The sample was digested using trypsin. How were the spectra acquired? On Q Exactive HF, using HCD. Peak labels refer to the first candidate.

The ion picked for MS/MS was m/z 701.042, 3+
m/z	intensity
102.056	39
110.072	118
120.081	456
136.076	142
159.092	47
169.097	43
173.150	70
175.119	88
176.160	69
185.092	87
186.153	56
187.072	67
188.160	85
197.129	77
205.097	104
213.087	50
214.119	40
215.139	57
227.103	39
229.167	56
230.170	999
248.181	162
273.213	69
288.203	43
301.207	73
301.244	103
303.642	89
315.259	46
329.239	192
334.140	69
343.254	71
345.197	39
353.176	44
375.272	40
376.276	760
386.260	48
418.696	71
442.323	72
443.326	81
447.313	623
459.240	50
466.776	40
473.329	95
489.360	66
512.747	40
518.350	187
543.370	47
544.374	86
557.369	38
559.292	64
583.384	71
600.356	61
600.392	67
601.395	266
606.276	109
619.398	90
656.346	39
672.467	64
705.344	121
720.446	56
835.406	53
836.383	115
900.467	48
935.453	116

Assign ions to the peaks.
m/z 376.276: y1 +K[TMT6plex]
m/z 447.313: y2 +A
m/z 518.350: y3 +A
m/z 619.398: y4 +T
m/z 720.446: y5 +T
m/z 345.197: b1 +[TMT6plex]-D
m/z 459.240: b2 +N
m/z 606.276: b3 +M[Oxidation]
m/z 705.344: b4 +V
m/z 836.383: b5 +M
m/z 935.453: b6 +V
m/z 187.072: GE internal
m/z 197.129: IT-H2O internal
m/z 205.097: FG internal
m/z 215.139: IT internal
m/z 334.140: FGE internal
m/z 102.056: E immonium
m/z 120.081: F immonium
m/z 230.170: tag ion

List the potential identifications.
[TMT6plex]-DNM[Oxidation]VMVFGEITTAAK[TMT6plex] - 99%